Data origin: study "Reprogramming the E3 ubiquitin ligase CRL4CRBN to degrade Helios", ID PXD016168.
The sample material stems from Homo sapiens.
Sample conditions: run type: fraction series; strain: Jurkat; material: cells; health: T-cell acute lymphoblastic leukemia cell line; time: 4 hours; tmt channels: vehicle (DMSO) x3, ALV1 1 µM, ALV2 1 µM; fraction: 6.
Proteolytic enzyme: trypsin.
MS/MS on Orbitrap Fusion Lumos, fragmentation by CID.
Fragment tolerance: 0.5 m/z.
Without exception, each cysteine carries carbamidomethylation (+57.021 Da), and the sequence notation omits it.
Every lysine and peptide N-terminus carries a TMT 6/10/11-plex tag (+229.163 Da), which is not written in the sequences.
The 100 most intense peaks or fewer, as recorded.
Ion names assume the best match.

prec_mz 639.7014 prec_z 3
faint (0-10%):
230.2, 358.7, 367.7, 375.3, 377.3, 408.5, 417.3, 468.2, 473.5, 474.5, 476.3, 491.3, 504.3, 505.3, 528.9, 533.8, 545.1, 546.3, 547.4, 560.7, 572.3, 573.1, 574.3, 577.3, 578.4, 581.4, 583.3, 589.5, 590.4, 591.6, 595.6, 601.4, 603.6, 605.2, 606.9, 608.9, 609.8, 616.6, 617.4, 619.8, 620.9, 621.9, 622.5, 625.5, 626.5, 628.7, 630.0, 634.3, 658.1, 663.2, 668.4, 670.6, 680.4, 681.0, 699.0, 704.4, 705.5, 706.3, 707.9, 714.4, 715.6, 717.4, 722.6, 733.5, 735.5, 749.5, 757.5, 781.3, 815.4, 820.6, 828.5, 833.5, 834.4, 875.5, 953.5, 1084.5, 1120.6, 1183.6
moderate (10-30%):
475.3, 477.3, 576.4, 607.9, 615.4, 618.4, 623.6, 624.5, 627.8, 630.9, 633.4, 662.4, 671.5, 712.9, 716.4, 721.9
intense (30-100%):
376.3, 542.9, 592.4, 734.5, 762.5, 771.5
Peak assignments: 376.3 y1; 475.3 y2; 576.4 y3; 633.4 y4; 734.5 y5; 833.5 y6; 581.4 b3; 668.4 b4; 953.5 b7; 477.3 b7 2+; 1084.5 b8; 542.9 b8 2+; 1183.6 b9; 592.4 b9 2+; 671.5 b11 2+; 721.9 b12 2+; 771.5 b13 2+; 615.4 y4-H2O; 662.4 b11-H2O 2+; 712.9 b12-H2O 2+; 762.5 b13-H2O 2+; 716.4 y5-H2O or y12-H2O 2+; 377.3 y1 isotope; 476.3 y2 isotope; 577.3 y3 isotope; 616.6 y4-H2O isotope; 634.3 y4 isotope; 735.5 y5 isotope; 834.4 y6 isotope
Putative peptide: HTLSIGDMVTGTVK
ID confidence: 99%
Competing matches: nothing close
PTMs: only the fixed ones
Molecular formula: C78[13C]8H147N19[15N]2O25S
Explained intensity: 65%
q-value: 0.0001
Protein: Protein RRP5 homolog (PDCD11, Q14690)
Location: 1031-1044
Organism: Homo sapiens
Precursor neutral mass: 1916.082 Da
Order not shown by the fragments: H1-L3, I5-D7